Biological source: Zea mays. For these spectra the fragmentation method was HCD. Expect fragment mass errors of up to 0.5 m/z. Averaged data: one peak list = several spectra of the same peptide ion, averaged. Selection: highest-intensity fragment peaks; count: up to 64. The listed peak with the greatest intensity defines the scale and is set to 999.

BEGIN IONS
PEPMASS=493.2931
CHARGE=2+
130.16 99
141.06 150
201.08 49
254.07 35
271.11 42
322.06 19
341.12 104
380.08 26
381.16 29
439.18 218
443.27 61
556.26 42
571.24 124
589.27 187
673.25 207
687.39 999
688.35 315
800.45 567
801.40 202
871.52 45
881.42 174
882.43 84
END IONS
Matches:
#1 NALVQIATR, probability 90%
Modified residues: none
Calculated mass: 984.5716 Da
Intensity explained: 64%
Residues the ladder does not order: V4-R9
Fragment annotation:
  271.11 a_3+
  380.08 b_4-H2O+
  381.16 b_4-NH3+
  443.27 y_4-NH3+
  571.24 y_5-NH3+
  687.39 y_6+
  688.35 y_6+ isotope
  800.45 y_7+
  801.40 y_7+ isotope
  871.52 y_8+